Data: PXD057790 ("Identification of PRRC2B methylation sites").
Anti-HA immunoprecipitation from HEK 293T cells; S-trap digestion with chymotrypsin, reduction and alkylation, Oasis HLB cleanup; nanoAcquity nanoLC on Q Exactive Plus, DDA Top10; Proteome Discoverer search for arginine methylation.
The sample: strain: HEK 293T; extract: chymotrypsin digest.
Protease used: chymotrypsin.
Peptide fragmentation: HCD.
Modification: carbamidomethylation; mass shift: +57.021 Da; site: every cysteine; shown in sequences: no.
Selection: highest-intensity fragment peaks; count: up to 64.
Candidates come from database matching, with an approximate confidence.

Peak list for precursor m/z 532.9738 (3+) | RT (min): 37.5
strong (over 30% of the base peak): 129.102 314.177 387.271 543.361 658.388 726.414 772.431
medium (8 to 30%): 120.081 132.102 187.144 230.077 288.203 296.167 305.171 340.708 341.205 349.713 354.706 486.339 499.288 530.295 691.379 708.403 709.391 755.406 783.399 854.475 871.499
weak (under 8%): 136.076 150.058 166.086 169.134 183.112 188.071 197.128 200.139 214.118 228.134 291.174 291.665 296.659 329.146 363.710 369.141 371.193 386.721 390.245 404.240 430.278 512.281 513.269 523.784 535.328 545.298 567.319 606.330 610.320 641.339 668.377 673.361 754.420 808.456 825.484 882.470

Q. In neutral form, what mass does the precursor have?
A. Subtract 1.00728 from the m/z and multiply the result by 3: 1595.900 Da.

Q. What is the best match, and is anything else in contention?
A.
1) QVKSSPVVNDGVVRL, probability 0.99

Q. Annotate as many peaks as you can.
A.
- y1, 132.102
- int(PV-CO), 169.134
- int(PV), 197.128
- a2, 200.139
- int(VN), 214.118
- b2, 228.134
- int(ND), 230.077
- y2, 288.203
- b6-H2O²⁺, 305.171
- b6²⁺, 314.177
- int(VND), 329.146
- b7-H2O²⁺, 354.706
- b7²⁺, 363.710
- int(SSPV), 371.193
- y7²⁺, 386.721
- y3, 387.271
- b8-H2O²⁺, 404.240
- y4, 486.339
- b5-H2O, 512.281
- b5-NH3, 513.269
- b5, 530.295
- y5, 543.361
- b6-NH3, 610.320
- y6, 658.388
- b7-H2O, 708.403
- b7-NH3, 709.391
- b7, 726.414
- y7-H2O, 754.420
- y7-NH3, 755.406
- y7, 772.431
- b8-NH3, 808.456
- b8, 825.484
- y8-NH3, 854.475
- y8, 871.499

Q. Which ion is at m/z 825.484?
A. What appears at m/z 825.484 is b8, namely the first 8 residues (QVKSSPVV), charge 1+.